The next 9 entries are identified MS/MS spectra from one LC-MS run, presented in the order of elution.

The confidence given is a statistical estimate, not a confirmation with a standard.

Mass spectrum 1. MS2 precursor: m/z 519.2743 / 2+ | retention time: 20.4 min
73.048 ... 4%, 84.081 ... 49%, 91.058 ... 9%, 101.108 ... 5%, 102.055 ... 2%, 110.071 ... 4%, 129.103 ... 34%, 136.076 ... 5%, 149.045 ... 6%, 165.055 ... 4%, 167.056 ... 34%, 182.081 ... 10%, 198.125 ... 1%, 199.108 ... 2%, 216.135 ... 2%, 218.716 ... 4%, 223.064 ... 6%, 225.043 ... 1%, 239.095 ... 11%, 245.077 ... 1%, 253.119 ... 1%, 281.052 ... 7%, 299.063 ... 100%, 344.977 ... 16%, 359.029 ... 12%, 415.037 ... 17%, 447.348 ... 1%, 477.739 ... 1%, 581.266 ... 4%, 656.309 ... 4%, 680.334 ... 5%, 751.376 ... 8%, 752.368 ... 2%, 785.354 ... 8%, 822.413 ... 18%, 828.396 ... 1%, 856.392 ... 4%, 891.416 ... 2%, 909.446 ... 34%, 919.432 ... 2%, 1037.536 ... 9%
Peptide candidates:
- KSAAVNREY (99%)
Precursor error: +3.7 ppm
Cleavages seen: 6 of 8
Protein match: Actin-histidine N-methyltransferase (SETD3, Q86TU7)
Peak assignments:
84.081,imm K-NH3
909.446,y8
822.413,y7
182.081,y1
1037.536,precursor
751.376,y6
680.334,y5
136.076,imm Y
101.108,a1
581.266,y4
102.055,imm E
216.135,b2
199.108,b2-NH3
198.125,b2-H2O

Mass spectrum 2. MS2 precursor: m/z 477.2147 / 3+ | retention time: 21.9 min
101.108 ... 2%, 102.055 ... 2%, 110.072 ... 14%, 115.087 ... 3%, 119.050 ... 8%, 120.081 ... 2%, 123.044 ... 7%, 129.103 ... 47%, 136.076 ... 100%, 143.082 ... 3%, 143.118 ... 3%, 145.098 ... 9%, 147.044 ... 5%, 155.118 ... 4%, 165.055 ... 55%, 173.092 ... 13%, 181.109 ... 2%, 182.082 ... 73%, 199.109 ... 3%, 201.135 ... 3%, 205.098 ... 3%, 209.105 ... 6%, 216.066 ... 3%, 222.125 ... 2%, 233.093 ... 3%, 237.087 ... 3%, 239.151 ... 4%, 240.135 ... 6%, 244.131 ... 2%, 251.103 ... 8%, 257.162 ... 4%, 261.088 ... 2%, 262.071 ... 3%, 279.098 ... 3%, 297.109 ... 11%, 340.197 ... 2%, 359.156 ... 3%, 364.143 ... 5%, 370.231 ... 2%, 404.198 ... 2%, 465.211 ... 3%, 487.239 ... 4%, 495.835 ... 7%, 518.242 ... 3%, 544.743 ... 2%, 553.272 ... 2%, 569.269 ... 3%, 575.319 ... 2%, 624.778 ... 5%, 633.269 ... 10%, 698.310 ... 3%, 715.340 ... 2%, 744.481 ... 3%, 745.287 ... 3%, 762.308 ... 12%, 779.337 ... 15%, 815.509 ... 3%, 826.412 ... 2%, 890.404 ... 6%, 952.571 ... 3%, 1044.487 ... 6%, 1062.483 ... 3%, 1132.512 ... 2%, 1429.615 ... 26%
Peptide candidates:
- KQM[Oxidation]NDEKTAADY (99%)
Precursor error: +2.2 ppm
Cleavages seen: 9 of 11
Protein match: Ubiquitin-like protein NEDD8 (NEDD8, Q15843)
Peak assignments:
136.076,imm Y
182.082,y1
173.092,int TA
762.308,b6
297.109,y2
633.269,b5
145.098,int TA-CO
240.135,b2-NH3
1044.487,b9-H2O
890.404,b7
624.778,b11^2+
239.151,b2-H2O
257.162,b2
1062.483,b9
745.287,b6-NH3
698.310,b6-CH4SO
279.098,y2-H2O
115.087,int AA-CO
569.269,b5-CH4SO
518.242,b4
143.082,int AA
359.156,int TAAD
404.198,b3
340.197,b3-CH4SO
101.108,a1
826.412,b7-CH4SO
244.131,int TAA
102.055,imm E

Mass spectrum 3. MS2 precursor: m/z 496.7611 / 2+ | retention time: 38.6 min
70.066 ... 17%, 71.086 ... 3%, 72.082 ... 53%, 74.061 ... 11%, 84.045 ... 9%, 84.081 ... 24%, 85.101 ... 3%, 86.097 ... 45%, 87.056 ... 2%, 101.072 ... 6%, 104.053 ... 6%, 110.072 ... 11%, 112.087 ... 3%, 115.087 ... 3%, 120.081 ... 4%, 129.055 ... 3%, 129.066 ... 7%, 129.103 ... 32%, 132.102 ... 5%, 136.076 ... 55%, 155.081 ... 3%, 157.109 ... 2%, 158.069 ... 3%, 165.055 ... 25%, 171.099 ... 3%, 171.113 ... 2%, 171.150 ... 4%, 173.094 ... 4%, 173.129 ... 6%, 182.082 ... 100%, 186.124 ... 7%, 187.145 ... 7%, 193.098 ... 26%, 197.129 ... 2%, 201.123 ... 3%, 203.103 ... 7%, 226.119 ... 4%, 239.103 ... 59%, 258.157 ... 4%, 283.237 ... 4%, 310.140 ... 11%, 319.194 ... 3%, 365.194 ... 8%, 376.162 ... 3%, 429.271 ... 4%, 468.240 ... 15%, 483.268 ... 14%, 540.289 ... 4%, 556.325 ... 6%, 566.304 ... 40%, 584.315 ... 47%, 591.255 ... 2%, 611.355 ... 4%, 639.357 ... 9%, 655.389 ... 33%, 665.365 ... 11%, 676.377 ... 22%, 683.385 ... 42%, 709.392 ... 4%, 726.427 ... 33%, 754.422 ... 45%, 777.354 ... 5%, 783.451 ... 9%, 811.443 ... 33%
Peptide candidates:
- RTPQTVAGY (99%)
Precursor error: -1.1 ppm
Cleavages seen: 6 of 8
Protein match: Lanosterol 14-alpha demethylase (CYP51A1, Q16850)
Peak assignments:
182.082,y1
239.103,y2
136.076,imm Y
72.082,imm V
584.315,b5
754.422,b7
683.385,b6
566.304,b5-H2O
811.443,b8
655.389,a6
726.427,a7
70.066,imm P
483.268,b4
74.061,imm T
310.140,y3
84.045,imm Q-NH3
783.451,a8
129.066,int AG
101.072,imm Q
173.129,int TV-CO
556.325,a5
258.157,b2
226.119,int PQ
112.087,imm R-NH3
201.123,int TV
171.113,int VA

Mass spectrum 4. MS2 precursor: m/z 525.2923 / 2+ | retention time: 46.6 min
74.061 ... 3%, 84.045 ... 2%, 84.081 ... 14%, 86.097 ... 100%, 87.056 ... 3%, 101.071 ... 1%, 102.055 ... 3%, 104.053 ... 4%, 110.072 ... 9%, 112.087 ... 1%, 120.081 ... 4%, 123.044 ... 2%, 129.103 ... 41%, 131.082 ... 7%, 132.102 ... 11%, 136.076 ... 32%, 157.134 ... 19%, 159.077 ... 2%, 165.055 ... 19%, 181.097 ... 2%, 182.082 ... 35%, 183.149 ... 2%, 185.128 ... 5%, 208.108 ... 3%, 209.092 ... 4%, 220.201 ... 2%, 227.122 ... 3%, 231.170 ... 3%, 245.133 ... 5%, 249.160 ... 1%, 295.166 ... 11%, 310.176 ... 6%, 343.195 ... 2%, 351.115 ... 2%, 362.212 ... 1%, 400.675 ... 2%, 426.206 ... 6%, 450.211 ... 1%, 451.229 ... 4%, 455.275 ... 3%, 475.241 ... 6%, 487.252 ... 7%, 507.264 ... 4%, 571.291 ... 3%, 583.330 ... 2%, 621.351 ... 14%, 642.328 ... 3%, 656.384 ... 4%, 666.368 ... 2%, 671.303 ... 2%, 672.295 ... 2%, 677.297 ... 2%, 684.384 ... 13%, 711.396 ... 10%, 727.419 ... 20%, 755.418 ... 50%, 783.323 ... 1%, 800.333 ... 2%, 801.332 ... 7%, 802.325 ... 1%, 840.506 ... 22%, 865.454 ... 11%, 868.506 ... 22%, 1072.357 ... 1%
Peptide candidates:
- AINRQTALY (99%)
Precursor error: +3.3 ppm
Cleavages seen: 6 of 8
Protein match: HEAT repeat-containing protein 1 (HEATR1, Q9H583)
Peak assignments:
86.097,imm L/I
755.418,b7
182.082,y1
136.076,imm Y
840.506,a8
868.506,b8
727.419,a7
157.134,a2
684.384,b6
865.454,y7
295.166,y2
185.128,b2
656.384,a6
87.056,imm N
455.275,b4
74.061,imm T
84.045,imm Q-NH3
583.330,b5
666.368,b6-H2O
112.087,imm R-NH3
101.071,imm Q

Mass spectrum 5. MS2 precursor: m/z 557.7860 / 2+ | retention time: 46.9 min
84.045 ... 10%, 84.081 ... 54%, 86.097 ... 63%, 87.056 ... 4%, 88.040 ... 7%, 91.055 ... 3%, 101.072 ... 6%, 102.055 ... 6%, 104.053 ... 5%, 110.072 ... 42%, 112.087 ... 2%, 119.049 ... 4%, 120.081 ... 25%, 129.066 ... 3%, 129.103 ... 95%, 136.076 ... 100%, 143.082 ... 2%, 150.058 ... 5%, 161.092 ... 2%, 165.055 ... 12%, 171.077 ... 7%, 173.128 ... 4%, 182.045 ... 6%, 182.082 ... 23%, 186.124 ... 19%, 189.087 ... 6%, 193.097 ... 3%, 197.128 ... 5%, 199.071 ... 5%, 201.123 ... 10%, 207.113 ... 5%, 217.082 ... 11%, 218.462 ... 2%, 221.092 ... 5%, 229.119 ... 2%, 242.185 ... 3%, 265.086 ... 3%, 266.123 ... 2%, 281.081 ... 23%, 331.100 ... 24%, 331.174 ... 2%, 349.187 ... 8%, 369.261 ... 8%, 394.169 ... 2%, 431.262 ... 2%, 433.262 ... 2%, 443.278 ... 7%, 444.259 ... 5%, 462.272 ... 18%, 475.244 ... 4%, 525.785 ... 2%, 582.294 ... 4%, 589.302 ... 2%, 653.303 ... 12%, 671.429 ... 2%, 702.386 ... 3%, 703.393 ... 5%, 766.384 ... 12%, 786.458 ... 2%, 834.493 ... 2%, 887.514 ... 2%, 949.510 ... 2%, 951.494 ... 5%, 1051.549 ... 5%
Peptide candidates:
- YGKIKMIDM[Oxidation] (95%)
Precursor error: +1.1 ppm
Cleavages seen: 6 of 8
Protein match: RNA-binding protein with serine-rich domain 1 (RNPS1, Q15287)
Peak assignments:
136.076,imm Y
86.097,imm L/I
84.081,imm K-NH3
281.081,y2
462.272,b4
766.384,y6
653.303,y5
217.082,y2-CH4SO
349.187,b3
88.040,imm D
102.055,y1-CH4SO
221.092,b2
104.053,imm M
444.259,b4-H2O
951.494,y8
703.393,b6-H2O
193.097,a2
702.386,y6-CH4SO
589.302,y5-CH4SO
331.174,b3-H2O
394.169,y3
834.493,b7
525.785,precursor-CH4SO^2+

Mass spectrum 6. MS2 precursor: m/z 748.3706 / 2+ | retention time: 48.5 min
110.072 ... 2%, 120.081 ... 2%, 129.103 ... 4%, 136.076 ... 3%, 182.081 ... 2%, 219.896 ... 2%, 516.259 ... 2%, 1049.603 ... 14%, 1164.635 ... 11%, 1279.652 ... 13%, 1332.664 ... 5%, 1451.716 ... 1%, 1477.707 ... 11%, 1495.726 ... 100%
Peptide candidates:
- TDDDRRWKAGLY (90%)
Precursor error: +3.4 ppm
Cleavages seen: 4 of 11
Protein match: Fatty acid synthase (FASN, P49327)
Peak assignments:
1495.726,precursor
1049.603,y8
1279.652,y10
1164.635,y9
136.076,imm Y
182.081,y1

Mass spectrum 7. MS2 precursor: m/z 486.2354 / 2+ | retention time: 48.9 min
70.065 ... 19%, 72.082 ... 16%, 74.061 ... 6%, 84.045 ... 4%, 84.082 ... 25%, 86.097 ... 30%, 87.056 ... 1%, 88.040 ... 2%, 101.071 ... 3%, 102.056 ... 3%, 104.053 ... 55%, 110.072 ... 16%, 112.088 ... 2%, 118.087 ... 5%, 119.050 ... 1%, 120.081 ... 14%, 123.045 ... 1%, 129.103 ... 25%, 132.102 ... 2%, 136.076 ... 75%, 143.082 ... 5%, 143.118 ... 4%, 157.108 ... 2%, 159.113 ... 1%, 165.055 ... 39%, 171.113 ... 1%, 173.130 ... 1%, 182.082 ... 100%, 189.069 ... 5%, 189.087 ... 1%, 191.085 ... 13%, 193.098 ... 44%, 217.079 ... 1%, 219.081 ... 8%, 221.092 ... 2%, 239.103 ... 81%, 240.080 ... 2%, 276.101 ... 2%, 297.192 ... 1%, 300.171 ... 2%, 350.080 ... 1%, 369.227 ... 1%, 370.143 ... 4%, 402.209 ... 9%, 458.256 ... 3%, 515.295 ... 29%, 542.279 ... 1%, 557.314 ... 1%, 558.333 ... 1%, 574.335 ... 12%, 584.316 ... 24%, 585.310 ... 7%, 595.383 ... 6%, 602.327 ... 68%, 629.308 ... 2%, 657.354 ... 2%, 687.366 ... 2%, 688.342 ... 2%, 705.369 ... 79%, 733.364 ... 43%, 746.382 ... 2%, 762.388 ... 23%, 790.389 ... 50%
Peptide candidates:
- RTSGISMGY (99%)
Precursor error: +2.1 ppm
Cleavages seen: 5 of 8
Protein match: LIM domain-containing protein ajuba (AJUBA, Q96IF1)
Peak assignments:
182.082,y1
239.103,y2
705.369,a7
136.076,imm Y
602.327,b6
104.053,imm M
790.389,b8
193.098,b4-NH3^2+
733.364,b7
86.097,imm L/I
515.295,b5
584.316,b6-H2O
191.085,int SM-CO
574.335,a6
402.209,b4
219.081,int SM
74.061,imm T
189.069,int MG
143.118,int GI-CO
370.143,y3
112.088,imm R-NH3
221.092,y2-H2O
276.101,int SMG
189.087,int TS
171.113,int GI

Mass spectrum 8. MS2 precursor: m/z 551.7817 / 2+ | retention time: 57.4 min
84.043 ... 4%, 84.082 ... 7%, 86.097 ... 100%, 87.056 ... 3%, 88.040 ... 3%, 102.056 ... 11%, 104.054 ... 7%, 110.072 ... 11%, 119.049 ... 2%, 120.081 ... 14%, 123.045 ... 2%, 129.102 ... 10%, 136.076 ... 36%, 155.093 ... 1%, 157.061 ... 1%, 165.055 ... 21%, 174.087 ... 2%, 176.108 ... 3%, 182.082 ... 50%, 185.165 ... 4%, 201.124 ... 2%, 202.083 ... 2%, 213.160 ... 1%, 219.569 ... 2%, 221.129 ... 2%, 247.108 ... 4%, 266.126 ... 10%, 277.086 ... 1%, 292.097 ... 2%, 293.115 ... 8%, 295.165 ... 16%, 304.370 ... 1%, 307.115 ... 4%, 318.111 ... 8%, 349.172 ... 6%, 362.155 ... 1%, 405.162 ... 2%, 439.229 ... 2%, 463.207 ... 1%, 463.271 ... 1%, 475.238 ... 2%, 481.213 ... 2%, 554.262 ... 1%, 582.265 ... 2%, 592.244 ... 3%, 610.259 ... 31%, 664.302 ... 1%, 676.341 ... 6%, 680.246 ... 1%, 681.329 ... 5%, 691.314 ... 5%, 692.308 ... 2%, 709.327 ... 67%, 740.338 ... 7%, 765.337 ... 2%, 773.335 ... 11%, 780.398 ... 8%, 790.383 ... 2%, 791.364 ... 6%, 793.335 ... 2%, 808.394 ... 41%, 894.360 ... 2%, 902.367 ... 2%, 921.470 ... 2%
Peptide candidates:
- HQNTEVVLY (99%)
Precursor error: +3.1 ppm
Cleavages seen: 6 of 8
Protein match: RNA polymerase-associated protein CTR9 homolog (CTR9, Q6PD62)
Peak assignments:
86.097,imm L/I
709.327,b6
182.082,y1
808.394,b7
136.076,imm Y
610.259,b5
295.165,y2
102.056,imm E
110.072,imm H
266.126,b2
780.398,a7
791.364,b7-NH3
691.314,b6-H2O
681.329,a6
185.165,int VL-CO
84.043,imm E-H2O
87.056,imm N
592.244,b5-H2O
692.308,b6-NH3
582.265,a5
790.383,b7-H2O
481.213,b4
921.470,b8
213.160,int VL
362.155,b3-H2O
463.207,b4-H2O

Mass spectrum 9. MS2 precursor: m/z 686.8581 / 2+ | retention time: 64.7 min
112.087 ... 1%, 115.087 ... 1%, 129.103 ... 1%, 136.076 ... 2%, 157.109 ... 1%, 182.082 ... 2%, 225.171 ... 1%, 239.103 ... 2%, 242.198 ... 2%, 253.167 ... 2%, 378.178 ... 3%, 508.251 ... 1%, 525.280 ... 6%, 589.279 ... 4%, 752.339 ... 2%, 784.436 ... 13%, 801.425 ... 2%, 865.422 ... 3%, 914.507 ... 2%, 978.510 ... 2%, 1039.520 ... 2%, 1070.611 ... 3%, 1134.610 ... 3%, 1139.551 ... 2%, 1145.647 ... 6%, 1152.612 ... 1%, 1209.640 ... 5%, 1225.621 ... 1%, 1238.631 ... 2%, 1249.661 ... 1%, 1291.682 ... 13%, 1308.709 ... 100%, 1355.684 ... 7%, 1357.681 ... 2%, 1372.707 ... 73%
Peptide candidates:
- RLM[Oxidation]GDYLLRGY (90%)
Precursor error: +3.5 ppm
Cleavages seen: 6 of 10
Protein match: Protein ZNRD2 (ZNRD2, O60232)
Peak assignments:
1372.707,precursor
784.436,y6
525.280,b5-CH4SO
589.279,b5
865.422,b7
378.178,y3-NH3
1070.611,b9-CH4SO
1134.610,b9
136.076,imm Y
801.425,b7-CH4SO
1039.520,y9-CH4SO
914.507,b8-CH4SO
242.198,a2
752.339,b6
239.103,y2
253.167,b2-NH3
182.082,y1
978.510,b8
112.087,imm R-NH3
1152.612,y10-CH4SO

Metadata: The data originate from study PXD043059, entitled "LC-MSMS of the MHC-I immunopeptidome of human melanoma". The sample was prepared from Homo sapiens. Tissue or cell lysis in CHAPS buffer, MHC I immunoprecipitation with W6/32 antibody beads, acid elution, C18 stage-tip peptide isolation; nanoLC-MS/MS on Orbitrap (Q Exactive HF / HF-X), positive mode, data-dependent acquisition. Experimental condition: extract: MHC class I immunoprecipitated peptides. Enzyme field: none; sample not digested.